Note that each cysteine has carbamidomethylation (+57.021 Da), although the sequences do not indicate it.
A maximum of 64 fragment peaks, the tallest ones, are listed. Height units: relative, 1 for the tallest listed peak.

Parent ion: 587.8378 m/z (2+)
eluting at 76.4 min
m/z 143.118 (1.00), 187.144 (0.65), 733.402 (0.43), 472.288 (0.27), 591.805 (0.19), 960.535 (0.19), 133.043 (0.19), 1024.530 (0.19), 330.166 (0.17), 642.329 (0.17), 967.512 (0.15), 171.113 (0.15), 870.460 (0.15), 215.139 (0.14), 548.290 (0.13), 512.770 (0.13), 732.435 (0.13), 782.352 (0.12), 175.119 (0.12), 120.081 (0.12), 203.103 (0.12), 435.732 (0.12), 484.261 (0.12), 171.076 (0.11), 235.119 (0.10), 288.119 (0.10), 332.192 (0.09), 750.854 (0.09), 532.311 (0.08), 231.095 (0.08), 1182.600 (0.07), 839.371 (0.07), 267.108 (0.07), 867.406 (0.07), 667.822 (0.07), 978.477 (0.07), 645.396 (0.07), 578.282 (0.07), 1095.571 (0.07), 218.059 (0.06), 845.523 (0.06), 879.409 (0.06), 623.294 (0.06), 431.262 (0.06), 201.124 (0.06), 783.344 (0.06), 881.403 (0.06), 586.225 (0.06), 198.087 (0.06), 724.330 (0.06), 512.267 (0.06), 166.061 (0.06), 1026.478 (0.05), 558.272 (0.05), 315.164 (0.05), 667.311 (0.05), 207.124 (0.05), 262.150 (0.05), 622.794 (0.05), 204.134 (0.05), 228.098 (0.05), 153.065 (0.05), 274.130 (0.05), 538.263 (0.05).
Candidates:
* TLDLSLTVQGK (confidence 99%)
Modifications: none
Elemental formula: C51H91N13O18
Share of listed intensity explained: 23%
Cleavages seen: 8 of 10
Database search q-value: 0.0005
Protein: Thrombospondin-1 (THBS1, P07996)
Species: Homo sapiens
Observed mass: 1173.661 Da
Order not fixed by the main ion series: T1-L2, G10-K11
Explained peaks:
* 187.144 = a2
* 204.134 = y2
* 215.139 = b2
* 315.164 = y3-NH3
* 330.166 = b3
* 332.192 = y3
* 431.262 = y4
* 512.267 = b5-H2O
* 532.311 = y5
* 645.396 = y6
* 732.435 = y7
* 845.523 = y8
* 960.535 = y9

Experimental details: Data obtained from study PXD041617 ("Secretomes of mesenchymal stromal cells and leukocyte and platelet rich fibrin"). Taxonomy: Homo sapiens. The study compares the secreted proteome of human bone marrow mesenchymal stromal cells with that of leukocyte- and platelet-rich fibrin, an established growth-factor therapy, in the context of wound healing and regeneration. Conditioned media from three donors per group were analysed by label-free quantitative proteomics, with an additional pooled sample per group. Conditions of this sample: material: L-PRF conditioned medium; extract: conditioned medium, 3 kDa ultrafiltration. The digestion used trypsin. Mass spectrometer: LTQ Orbitrap Elite. Fragmentation method: HCD.